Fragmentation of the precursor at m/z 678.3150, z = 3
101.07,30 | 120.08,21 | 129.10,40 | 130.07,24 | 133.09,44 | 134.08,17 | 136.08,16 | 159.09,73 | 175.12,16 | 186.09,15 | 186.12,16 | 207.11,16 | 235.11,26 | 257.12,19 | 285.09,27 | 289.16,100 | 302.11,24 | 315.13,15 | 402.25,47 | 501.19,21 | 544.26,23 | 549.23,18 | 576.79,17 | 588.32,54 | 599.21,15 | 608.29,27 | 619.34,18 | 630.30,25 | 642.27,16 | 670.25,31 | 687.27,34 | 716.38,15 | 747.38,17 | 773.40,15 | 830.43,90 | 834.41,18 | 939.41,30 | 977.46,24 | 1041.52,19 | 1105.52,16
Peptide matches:
- WDAENAIQQM[+15.9949]GGQWLGGR 99%
Mods: oxidation on M10; Calculated mass: 2031.9221 Da; Bond coverage: 10 of 17; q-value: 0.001; Precursor neutral mass: 2031.923 Da; Residues the ladder does not order: W1-D2, A3-Q8
Annotation: 175.12 y1 | 289.16 y3 | 402.25 y4 | 588.32 y5 | 716.38 y6 | 773.40 y7 | 830.43 y8 | 977.46 y9 | 1105.52 y10 | 302.11 b2 | 1041.52 y10-CH4SO | 599.21 b5-NH3 | 670.25 b6-NH3 | 186.09 internal NA | 257.12 internal QQ | 315.13 internal AEN | 101.07 imm. Q | 159.09 imm. W

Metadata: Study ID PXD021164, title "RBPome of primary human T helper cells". Sample source (organism): Homo sapiens. The study maps RNA-binding proteins (the RBPome) of primary T helper cells by UV crosslinking followed by oligo-dT RNA interactome capture and orthogonal organic phase separation. This human RNA interactome capture subset compares UV-crosslinked with non-crosslinked CD4+ T cell blasts cultured under TH0 conditions from separate donors, plus one induced regulatory T cell sample. UV crosslinking, oligo-dT capture, RNase A elution, acetone precipitation, urea denaturation, reduction/alkylation, Lys-C/trypsin digestion, C18 StageTip; EASY-nLC 1000, 50 cm C18 column, 100-min gradient, Q Exactive HF-X, DDA top 12 HCD, positive mode. Sample conditions: material: CD4+ T helper cells (TH0 culture); treatment: UV crosslinking; extract: oligo-dT RNA interactome capture eluate, RNase treated. The digestion used trypsin. For these spectra the fragmentation method was HCD.